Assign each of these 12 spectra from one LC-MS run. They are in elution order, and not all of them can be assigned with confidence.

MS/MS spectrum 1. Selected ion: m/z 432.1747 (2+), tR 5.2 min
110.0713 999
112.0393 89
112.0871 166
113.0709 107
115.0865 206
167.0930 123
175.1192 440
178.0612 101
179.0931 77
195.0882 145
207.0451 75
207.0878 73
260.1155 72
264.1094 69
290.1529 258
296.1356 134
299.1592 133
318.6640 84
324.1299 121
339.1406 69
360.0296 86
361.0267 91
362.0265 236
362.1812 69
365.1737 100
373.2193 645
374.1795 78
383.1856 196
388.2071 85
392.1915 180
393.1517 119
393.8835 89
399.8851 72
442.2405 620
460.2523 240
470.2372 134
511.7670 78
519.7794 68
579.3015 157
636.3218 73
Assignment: [+42.0106]-SGHS[+79.9663]PTR (99%)
Explained intensity: 62%; Protein match: Aspartyl aminopeptidase (DNPEP, Q9ULA0); Species: Homo sapiens; Observed mass: 862.335 Da; Order not shown by the fragments: S1-G2, P5-T6
Peak assignments: y1 (175.1192) | y3 (373.2193) | y5^2+ (339.1406) | b3 (324.1299) | y4-H3PO4 (442.2405) | y5-H3PO4 (579.3015) | y5-H3PO4^2+ (290.1529) | y6-H3PO4 (636.3218) | y6-H3PO4^2+ (318.6640) | b4-H3PO4 (393.1517) | a3 (296.1356) | p-H3PO4^2+ (383.1856) | int GH-CO (167.0930) | int GH (195.0882) | H immonium (110.0713) | R-NH3 immonium (112.0871)

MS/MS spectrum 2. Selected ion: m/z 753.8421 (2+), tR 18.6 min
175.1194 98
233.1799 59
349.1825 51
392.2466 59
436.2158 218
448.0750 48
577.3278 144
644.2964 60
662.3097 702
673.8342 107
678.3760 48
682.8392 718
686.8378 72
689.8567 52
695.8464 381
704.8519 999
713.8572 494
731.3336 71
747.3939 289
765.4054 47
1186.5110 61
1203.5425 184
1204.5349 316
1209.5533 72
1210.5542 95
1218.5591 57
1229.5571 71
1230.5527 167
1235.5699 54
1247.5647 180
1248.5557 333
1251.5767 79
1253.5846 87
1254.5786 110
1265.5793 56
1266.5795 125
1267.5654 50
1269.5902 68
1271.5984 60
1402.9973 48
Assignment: [+304.2071]-SANTS[+79.9663]PESSSR (99%)
Explained intensity: 39%; Protein match: B-cell lymphoma 3 protein (BCL3, P20749); Species: Homo sapiens; Observed mass: 1505.670 Da; Order not shown by the fragments: A2-N3, P6-E7
Peak assignments: y1 (175.1194) | y3 (349.1825) | y4 (436.2158) | y6 (662.3097) | b1 (392.2466) | b3 (577.3278) | b4 (678.3760) | y6-H2O (644.2964) | y7-H3PO4 (731.3336) | b5-H3PO4 (747.3939) | p-H3PO4^2+ (704.8519)

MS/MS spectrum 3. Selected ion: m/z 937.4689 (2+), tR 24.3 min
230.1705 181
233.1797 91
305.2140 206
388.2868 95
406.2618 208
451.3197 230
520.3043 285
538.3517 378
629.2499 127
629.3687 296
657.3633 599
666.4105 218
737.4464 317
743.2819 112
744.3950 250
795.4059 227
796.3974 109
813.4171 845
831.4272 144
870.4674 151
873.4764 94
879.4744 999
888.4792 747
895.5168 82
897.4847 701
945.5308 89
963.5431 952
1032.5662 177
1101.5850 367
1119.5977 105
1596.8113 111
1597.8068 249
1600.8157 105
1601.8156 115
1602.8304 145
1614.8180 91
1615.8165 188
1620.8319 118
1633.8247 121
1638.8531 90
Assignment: [+304.2071]-TNHSS[+79.9663]PEAQSK[+304.2071] (99%)
Explained intensity: 55%; Protein match: Mitogen-activated protein kinase kinase kinase kinase 4 (MAP4K4, O95819); Species: Homo sapiens; Observed mass: 1872.923 Da; Order not shown by the fragments: P6-E7
Peak assignments: y1 (451.3197) | y2 (538.3517) | y3 (666.4105) | y4 (737.4464) | y6 (963.5431) | b1 (406.2618) | b2 (520.3043) | b3 (657.3633) | b4 (744.3950) | y6-H2O (945.5308) | y7-H3PO4 (1032.5662) | y8-H3PO4 (1119.5977) | b5-H3PO4 (813.4171) | a3 (629.3687) | p-H3PO4^2+ (888.4792) | cleaved tag (305.2140)

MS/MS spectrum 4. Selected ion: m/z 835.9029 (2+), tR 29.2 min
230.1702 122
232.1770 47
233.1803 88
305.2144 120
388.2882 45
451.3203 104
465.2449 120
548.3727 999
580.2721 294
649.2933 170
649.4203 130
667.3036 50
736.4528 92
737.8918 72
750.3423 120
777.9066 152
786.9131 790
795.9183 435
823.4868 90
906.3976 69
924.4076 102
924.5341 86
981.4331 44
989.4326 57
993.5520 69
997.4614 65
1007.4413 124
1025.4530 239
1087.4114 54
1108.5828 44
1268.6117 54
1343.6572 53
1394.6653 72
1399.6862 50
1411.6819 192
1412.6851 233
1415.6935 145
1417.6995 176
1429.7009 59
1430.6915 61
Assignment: [+304.2071]-C[+57.0215]DS[+79.9663]TSSTPK[+304.2071] (75%); or [+304.2071]-C[+57.0215]DST[+79.9663]SSTPK[+304.2071] (20%)
The doubt is over which residue is modified.
Protein match: Rap1 GTPase-activating protein 2 (RAP1GAP2, Q684P5); Species: Homo sapiens; Observed mass: 1669.791 Da
Peak assignments under the best match: y1 (451.3203) | y2 (548.3727) | y3 (649.4203) | y4 (736.4528) | y5 (823.4868) | y6 (924.5341) | b1 (465.2449) | b2 (580.2721) | y7-H3PO4 (993.5520) | y8-H3PO4 (1108.5828) | b3-H3PO4 (649.2933) | b4-H3PO4 (750.3423) | b6-H3PO4 (924.4076) | b7-H3PO4 (1025.4530) | p-H3PO4^2+ (786.9131) | cleaved tag (305.2144)

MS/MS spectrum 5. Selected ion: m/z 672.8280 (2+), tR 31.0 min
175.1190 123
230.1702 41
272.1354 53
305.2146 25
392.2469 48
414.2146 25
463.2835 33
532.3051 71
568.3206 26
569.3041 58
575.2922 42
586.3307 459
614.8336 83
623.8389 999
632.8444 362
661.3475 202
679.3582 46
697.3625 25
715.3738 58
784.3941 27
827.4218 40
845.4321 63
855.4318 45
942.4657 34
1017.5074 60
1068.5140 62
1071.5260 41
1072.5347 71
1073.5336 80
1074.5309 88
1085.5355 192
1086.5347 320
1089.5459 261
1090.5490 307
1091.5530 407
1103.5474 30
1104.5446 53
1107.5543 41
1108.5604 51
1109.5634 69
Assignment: [+304.2071]-SAS[+79.9663]EPSLNR (99%)
Explained intensity: 45%; Protein match: Serine/threonine-protein kinase B-raf (BRAF, P15056); Species: Homo sapiens; Observed mass: 1343.641 Da; Order not shown by the fragments: P5-N8
Peak assignments: y1 (175.1190) | y5 (586.3307) | y6 (715.3738) | b1 (392.2469) | b2 (463.2835) | y2-NH3 (272.1354) | y5-H2O (568.3206) | y5-NH3 (569.3041) | y6-H2O (697.3625) | y7-H3PO4 (784.3941) | y8-H3PO4 (855.4318) | b3-H3PO4 (532.3051) | b4-H3PO4 (661.3475) | b6-H3PO4 (845.4321) | p-H3PO4^2+ (623.8389) | cleaved tag (305.2146)

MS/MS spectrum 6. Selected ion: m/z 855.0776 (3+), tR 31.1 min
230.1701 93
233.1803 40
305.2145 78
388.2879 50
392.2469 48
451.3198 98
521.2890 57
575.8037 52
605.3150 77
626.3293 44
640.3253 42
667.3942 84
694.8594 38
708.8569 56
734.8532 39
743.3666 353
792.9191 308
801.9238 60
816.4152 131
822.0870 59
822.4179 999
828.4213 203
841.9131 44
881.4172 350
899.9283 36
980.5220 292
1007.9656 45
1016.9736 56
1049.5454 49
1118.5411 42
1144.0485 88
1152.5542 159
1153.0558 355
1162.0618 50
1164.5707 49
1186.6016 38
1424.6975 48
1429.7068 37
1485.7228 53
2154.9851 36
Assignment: [+304.2071]-SESGTDLREHS[+79.9663]PSESEK[+304.2071] (99%)
Explained intensity: 64%; Protein match: Transcriptional repressor NF-X1 (NFX1, Q12986); Species: Homo sapiens; Observed mass: 2562.211 Da; Order not shown by the fragments: S3-D6, L7-R8, P12-E14, S15-E16
Peak assignments: y1 (451.3198) | y3 (667.3942) | y6 (980.5220) | y11^2+ (841.9131) | b1 (392.2469) | b2 (521.2890) | b6 (881.4172) | b8^2+ (575.8037) | b9^2+ (640.3253) | b10^2+ (708.8569) | y7-H3PO4 (1049.5454) | y8-H3PO4 (1186.6016) | y11-H3PO4^2+ (792.9191) | b11-H3PO4 (1485.7228) | b11-H3PO4^2+ (743.3666) | b14-H3PO4^2+ (899.9283) | b16-H3PO4^2+ (1007.9656) | p-H3PO4^3+ (822.4179) | cleaved tag (305.2145)

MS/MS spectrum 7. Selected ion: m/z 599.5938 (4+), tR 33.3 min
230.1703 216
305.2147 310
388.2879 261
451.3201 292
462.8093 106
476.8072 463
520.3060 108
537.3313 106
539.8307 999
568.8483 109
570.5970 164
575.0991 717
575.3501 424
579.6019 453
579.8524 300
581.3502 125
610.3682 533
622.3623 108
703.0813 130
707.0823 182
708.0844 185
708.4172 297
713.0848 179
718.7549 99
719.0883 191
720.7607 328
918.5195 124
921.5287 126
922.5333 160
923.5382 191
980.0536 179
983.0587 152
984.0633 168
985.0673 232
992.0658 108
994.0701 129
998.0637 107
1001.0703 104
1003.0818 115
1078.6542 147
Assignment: [+304.2071]-TNK[+304.2071]PST[+79.9663]PTTATRK[+304.2071] (90%)
Explained intensity: 45%; Protein match: Spastin (SPAST, Q9UBP0); Species: Homo sapiens; Observed mass: 2394.346 Da; Order not shown by the fragments: T1-N2, P4-S5, P7-R12
Peak assignments: y1 (451.3201) | y7 (1078.6542) | y7^2+ (539.8307) | b2 (520.3060) | b3^2+ (476.8072) | b5^2+ (568.8483) | y8-H3PO4^2+ (581.3502) | b6-H3PO4^2+ (610.3682) | p-H3PO4^4+ (575.0991) | cleaved tag (305.2147) | p-H3PO4^4+ M+1 (575.3501)

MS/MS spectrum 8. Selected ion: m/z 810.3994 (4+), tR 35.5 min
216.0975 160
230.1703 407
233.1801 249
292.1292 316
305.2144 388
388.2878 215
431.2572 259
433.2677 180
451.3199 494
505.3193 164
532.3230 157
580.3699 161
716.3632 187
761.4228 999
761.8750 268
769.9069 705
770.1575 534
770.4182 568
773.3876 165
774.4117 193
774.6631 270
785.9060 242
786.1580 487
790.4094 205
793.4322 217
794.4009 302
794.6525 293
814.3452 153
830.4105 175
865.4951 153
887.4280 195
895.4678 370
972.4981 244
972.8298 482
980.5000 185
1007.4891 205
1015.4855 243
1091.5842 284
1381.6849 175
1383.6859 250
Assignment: [+304.2071]-QK[+304.2071]M[+15.9949]DS[+79.9663]DEDEK[+304.2071]EGEEEK[+304.2071] (90%)
Explained intensity: 25%; Protein match: Protein IWS1 homolog (IWS1, Q96ST2); Species: Homo sapiens; Observed mass: 3237.568 Da; Order not shown by the fragments: Q1-D8, E9-E11, G12-E15
Peak assignments: y1 (451.3199) | y5 (895.4678) | y8^2+ (793.4322) | y6-NH3 (1007.4891) | p-H3PO4^4+ (785.9060) | p-CH4SO^4+ (794.4009) | cleaved tag (305.2144) | p-H3PO4^4+ M+1 (786.1580) | p-CH4SO^4+ M+1 (794.6525)

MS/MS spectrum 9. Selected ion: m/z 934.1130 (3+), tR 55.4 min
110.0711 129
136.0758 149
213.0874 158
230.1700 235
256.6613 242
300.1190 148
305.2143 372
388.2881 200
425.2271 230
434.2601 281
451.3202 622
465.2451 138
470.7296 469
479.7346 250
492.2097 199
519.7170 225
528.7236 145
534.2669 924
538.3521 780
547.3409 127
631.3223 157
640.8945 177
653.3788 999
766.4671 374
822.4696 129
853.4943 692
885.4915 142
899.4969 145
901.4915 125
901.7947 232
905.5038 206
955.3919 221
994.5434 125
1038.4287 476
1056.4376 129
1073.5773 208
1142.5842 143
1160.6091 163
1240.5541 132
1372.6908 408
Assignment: [+304.2071]-C[+57.0215]S[+79.9663]PPETLASTPDSGYSIDSK[+304.2071] (99%)
Explained intensity: 65%; Protein match: Protein furry homolog-like (FRYL, O94915); Species: Homo sapiens; Observed mass: 2799.317 Da; Order not shown by the fragments: S2-E5, L7-A8, S9-T10, P11-D12, G14-Y15
Peak assignments: y1 (451.3202) | y2 (538.3521) | y3 (653.3788) | y4 (766.4671) | y5 (853.4943) | y7 (1073.5773) | y8 (1160.6091) | y10 (1372.6908) | b1 (465.2451) | b5 (955.3919) | b6 (1056.4376) | b8 (1240.5541) | b2-H3PO4 (534.2669) | b3-H3PO4 (631.3223) | b6-H2O (1038.4287) | b8-H3PO4 (1142.5842) | int PD (213.0874) | int PDS (300.1190) | Y immonium (136.0758) | cleaved tag (305.2143)

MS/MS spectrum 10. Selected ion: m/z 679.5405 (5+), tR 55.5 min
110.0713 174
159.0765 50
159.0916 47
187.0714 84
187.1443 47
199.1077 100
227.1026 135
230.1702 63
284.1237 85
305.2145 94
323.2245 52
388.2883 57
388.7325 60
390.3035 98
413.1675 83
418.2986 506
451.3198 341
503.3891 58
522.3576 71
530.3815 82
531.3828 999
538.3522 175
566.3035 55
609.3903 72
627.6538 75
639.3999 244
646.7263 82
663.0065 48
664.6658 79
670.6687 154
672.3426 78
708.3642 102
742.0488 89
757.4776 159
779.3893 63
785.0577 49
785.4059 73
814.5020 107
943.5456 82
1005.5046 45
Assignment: [+304.2071]-LLPEGEETLES[+79.9663]DDEK[+304.2071]DEHTSK[+304.2071] (80%); or [+304.2071]-LLPEGEET[+79.9663]LESDDEK[+304.2071]DEHTSK[+304.2071] (20%)
The doubt is over which residue is modified.
Protein match: UPF0690 protein C1orf52 (C1orf52, Q8N6N3); Species: Homo sapiens; Observed mass: 3392.666 Da
Peak assignments under the best match: y1 (451.3198) | y2 (538.3522) | y3 (639.3999) | y4^2+ (388.7325) | y9^3+ (566.3035) | b1 (418.2986) | b2 (531.3828) | b4 (757.4776) | b5 (814.5020) | b6 (943.5456) | y12-H3PO4^2+ (1005.5046) | a1 (390.3035) | a2 (503.3891) | int EG-CO (159.0765) | int EG (187.0714) | int PE-CO (199.1077) | int PE (227.1026) | int PEG (284.1237) | int PEGE (413.1675) | H immonium (110.0713) | cleaved tag (305.2145)

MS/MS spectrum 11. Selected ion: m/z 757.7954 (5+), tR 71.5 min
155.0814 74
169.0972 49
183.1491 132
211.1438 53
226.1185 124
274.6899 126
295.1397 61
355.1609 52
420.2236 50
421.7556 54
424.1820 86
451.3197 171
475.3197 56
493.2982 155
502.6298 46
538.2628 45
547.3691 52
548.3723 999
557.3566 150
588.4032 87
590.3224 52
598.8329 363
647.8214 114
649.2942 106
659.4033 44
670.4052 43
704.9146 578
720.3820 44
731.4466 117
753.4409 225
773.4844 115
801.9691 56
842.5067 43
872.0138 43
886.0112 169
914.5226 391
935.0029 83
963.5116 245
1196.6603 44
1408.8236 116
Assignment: [+304.2071]-GLLAQGLRPES[+79.9663]PPPAGPLLNGAPAGES[+79.9663]PQPK[+304.2071] (90%)
Explained intensity: 86%; Protein match: Protein Niban 2 (NIBAN2, Q96TA1); Species: Homo sapiens; Observed mass: 3783.941 Da; Order not shown by the fragments: G1-L2, A4-R8, P9-E10, S11-A15, P17-A22, P23-S27, P28-Q29
Peak assignments: y1 (451.3197) | y2 (548.3723) | y2^2+ (274.6899) | y4 (773.4844) | y9^2+ (647.8214) | b2 (475.3197) | b3 (588.4032) | b8^2+ (557.3566) | b10^2+ (670.4052) | b15^2+ (935.0029) | b16^2+ (963.5116) | y3-NH3 (659.4033) | y5-H3PO4 (842.5067) | y5-H3PO4^2+ (421.7556) | y9-H3PO4 (1196.6603) | y9-H3PO4^2+ (598.8329) | b11-H3PO4 (1408.8236) | b11-H3PO4^2+ (704.9146) | b12-H3PO4^2+ (753.4409) | b13-H3PO4^2+ (801.9691) | b15-H3PO4^2+ (886.0112) | b16-H3PO4^2+ (914.5226) | int GP (155.0814) | int PA (169.0972) | int PL-CO (183.1491) | int PL (211.1438) | int PQ (226.1185) | int PAGE (355.1609) | int PPPAG (420.2236)

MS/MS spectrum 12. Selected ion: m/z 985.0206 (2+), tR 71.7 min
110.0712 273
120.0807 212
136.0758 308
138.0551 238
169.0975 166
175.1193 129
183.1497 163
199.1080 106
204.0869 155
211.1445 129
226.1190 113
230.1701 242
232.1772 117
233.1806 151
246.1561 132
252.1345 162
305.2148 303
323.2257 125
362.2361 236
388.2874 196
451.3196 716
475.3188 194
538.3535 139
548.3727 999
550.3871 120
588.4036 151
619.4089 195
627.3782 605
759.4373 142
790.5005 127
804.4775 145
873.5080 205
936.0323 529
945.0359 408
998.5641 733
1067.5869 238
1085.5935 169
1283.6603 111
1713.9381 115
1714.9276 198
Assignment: [+304.2071]-GLLTDS[+79.9663]PAATVLAEAR (98%)
Explained intensity: 33%; Protein match: Pleckstrin homology-like domain family B member 1 (PHLDB1, Q86UU1); Species: Homo sapiens; Observed mass: 1968.027 Da; Order not shown by the fragments: T4-D5, P7-A9, T10-E14
Peak assignments: y1 (175.1193) | y2 (246.1561) | y7 (759.4373) | y10 (998.5641) | b1 (362.2361) | b2 (475.3188) | b3 (588.4036) | b5 (804.4775) | y11-H3PO4 (1067.5869) | y13-H3PO4 (1283.6603) | b6-H3PO4 (873.5080) | p-H3PO4^2+ (936.0323) | cleaved tag (305.2148)

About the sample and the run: The sample was obtained from Homo sapiens. Digestion of the proteins employed trypsin. For these measurements the instrument was Orbitrap Exploris 480 and fragmentation was done by HCD.